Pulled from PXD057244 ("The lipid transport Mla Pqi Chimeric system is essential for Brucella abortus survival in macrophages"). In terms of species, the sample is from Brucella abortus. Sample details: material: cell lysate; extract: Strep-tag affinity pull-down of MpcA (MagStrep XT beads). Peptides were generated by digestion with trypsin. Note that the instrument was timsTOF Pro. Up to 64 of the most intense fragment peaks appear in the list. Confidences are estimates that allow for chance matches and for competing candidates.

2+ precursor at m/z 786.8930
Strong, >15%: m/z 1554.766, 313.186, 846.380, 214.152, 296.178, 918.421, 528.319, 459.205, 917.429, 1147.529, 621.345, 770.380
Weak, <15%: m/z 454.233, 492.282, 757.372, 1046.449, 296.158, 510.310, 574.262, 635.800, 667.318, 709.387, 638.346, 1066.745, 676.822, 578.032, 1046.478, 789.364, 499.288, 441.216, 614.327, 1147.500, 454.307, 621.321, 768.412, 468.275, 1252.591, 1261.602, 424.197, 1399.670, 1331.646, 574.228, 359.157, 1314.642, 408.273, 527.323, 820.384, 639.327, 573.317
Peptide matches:
#1 QIALTEAGQGYHER 0.99
Elemental formula: C67H105N21O23; Monoisotopic mass: 1571.7692 Da; Error: +1.4 ppm; Explained intensity: 37%; Protein match: Transcriptional regulator, LysR family (BruAb2_0173, Q579R7); Location: 56-69; Order not fixed by the main ion series: Q1-I2, Q9-Y11, H12-R14
Peak labels:
441.216 y3
789.364 y6
846.380 y7
917.429 y8
1046.478 y9
1147.500 y10
574.262 y10 2+
1331.646 y12
313.186 b3
527.323 b5
424.197 y3-NH3
296.158 b3-NH3
638.346 b6-H2O
639.327 b6-NH3
709.387 b7-H2O
1252.591 b12-NH3
214.152 a2
359.157 internal TEAG